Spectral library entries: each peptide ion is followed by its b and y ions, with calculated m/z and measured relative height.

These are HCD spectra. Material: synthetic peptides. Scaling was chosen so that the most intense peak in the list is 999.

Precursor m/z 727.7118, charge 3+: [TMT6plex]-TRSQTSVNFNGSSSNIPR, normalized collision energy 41
175.119;230 <y1+>
244.163;50 <b2++>
272.172;509 <y2+>
287.679;40 <b3++>
331.218;40 <b1+>
351.708;30 <b4++>
385.256;140 <y3+>
402.232;70 <b5++>
445.748;490 <b6++>
495.283;250 <b7++>
499.299;100 <y4+>
552.304;999 <b8++>
574.351;60 <b3+>
586.331;160 <y5+>
625.838;190 <b9++>
673.363;260 <y6+>
682.860;190 <b10++>
711.370;90 <b11++>
754.886;50 <b12++>
760.395;170 <y7+>
798.402;50 <b13++>
803.457;50 <b5+>
817.416;519 <y8+>
841.918;50 <b14++>
890.489;210 <b6+>
898.940;120 <b15++>
931.459;440 <y9+>
989.558;90 <b7+>
1004.008;50 <b17++>
1078.528;220 <y10+>
1103.601;190 <b8+>
1192.571;160 <y11+>
1291.639;40 <y12+>

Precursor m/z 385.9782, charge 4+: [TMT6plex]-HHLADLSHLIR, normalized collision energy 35
175.119;338 <y1+>
184.118;31 <b1++>
252.648;369 <b2++>
269.677;292 <y4++>
288.203;353 <y2+>
309.190;215 <b3++>
313.193;138 <y5++>
344.708;138 <b4++>
367.229;999 <b1+>
369.735;77 <y6++>
392.228;31 <y10+++>
401.287;661 <y3+>
402.222;738 <b5++>
427.248;77 <y7++>
458.764;46 <b6++>
462.767;92 <y8++>
502.280;31 <b7++>
504.288;400 <b2+>
519.309;15 <y9++>
538.346;230 <y4+>
617.372;31 <b3+>
625.378;230 <y5+>
738.462;77 <y6+>
803.436;46 <b5+>
853.489;77 <y7+>
924.526;46 <y8+>

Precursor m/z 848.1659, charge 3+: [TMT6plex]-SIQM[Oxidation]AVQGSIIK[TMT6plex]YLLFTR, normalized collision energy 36
175.119;999 <y1+>
317.202;666 <b1+>
423.235;333 <y3+>
430.286;500 <b2+>
536.319;166 <y4+>
558.345;666 <b3+>
641.908;333 <y8++>
649.403;333 <y5+>
698.450;166 <y9++>
705.380;166 <b4+>
776.417;500 <b5+>
834.506;833 <y12++>
866.016;166 <b12++>
875.486;333 <b6+>
884.040;333 <y13++>
919.559;500 <y14++>
947.547;500 <b13++>
1060.631;166 <b15++>
1169.724;333 <y7+>
1184.689;166 <b17++>
1282.808;333 <y8+>
1539.946;500 <y11+>
1668.005;166 <y12+>

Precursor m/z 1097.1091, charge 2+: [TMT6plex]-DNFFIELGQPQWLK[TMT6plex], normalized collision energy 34
345.197;290 <b1+>
376.276;589 <y1+>
459.240;180 <b2+>
489.360;310 <y2+>
606.308;330 <b3+>
675.439;290 <y3+>
753.377;509 <b4+>
803.498;20 <y4+>
866.461;410 <b5+>
900.550;999 <y5+>
995.504;539 <b6+>
1028.609;30 <y6+>
1085.630;280 <y7+>
1108.588;260 <b7+>
1165.609;160 <b8+>
1198.715;180 <y8+>
1293.668;440 <b9+>
1327.757;170 <y9+>
1440.841;90 <y10+>
1518.779;70 <b11+>
1587.910;60 <y11+>

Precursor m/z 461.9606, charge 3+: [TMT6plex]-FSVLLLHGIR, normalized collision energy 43
175.119;330 <y1+>
241.645;330 <y4++>
288.203;40 <y2+>
298.187;30 <y5++>
345.224;450 <y3+>
377.239;260 <b1+>
464.271;969 <b2+>
482.283;539 <y4+>
563.339;999 <b3+>
595.367;270 <y5+>
676.423;649 <b4+>
708.452;120 <y6+>
789.507;100 <b5+>
821.536;30 <y7+>
1007.636;10 <y9+>